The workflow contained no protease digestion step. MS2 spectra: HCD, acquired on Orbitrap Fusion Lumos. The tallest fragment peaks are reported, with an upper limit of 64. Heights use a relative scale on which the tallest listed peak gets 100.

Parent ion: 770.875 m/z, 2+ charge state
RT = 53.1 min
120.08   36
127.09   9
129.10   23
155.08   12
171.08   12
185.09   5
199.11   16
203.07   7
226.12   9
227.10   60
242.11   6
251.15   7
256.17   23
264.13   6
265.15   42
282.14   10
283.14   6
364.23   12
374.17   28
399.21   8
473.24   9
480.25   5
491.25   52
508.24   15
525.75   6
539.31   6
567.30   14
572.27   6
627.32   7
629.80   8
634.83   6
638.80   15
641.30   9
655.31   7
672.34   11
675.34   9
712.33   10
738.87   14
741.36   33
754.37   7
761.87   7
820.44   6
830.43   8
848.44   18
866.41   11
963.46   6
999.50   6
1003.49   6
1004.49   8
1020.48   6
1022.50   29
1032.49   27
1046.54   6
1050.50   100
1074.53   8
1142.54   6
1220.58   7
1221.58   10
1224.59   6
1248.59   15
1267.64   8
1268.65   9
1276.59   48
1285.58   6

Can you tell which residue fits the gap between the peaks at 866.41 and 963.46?
A difference of 97.05 is observed; it matches proline (P), residue mass 97.05.

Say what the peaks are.
265.15 = y2 | 491.25 = y4 | 675.34 = y6 | 1267.64 = y11 | 203.07 = b2 | 641.30 = b6 | 866.41 = b8 | 963.46 = b9 | 1050.50 = b10 | 525.75 = b10^2+ | 1276.59 = b12 | 638.80 = b12^2+ | 712.33 = b13^2+ | 473.24 = y4-H2O | 754.37 = y7-H2O | 1032.49 = b10-H2O | 629.80 = b12-H2O^2+ | 1022.50 = a10 | 1248.59 = a12 | 761.87 = p-H2O^2+ | 185.09 = int PS | 199.11 = int PE-CO | 226.12 = int QP | 227.10 = int PE | 264.13 = int PPS-H2O | 282.14 = int PPS | 374.17 = int PEF | 399.21 = int RNQ | 508.24 = int PPSPE | 655.31 = int PPSPEF | 120.08 = imm F | 1268.65 = y11 M+1

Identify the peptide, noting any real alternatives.
SDAPRNQPPSPEFV
Estimated confidence: secure

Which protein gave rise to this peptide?
Guanidino acid hydrolase, mitochondrial (AGMAT, Q9BSE5), residues 37 to 50.

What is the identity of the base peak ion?
The ion b10 gives the peak at m/z 1050.50; it corresponds to the first 10 residues (SDAPRNQPPS), charge 1+.

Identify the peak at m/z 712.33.
The peak at m/z 712.33 is the ion b13^2+, which here means the first 13 residues (SDAPRNQPPSPEF), charge 2+.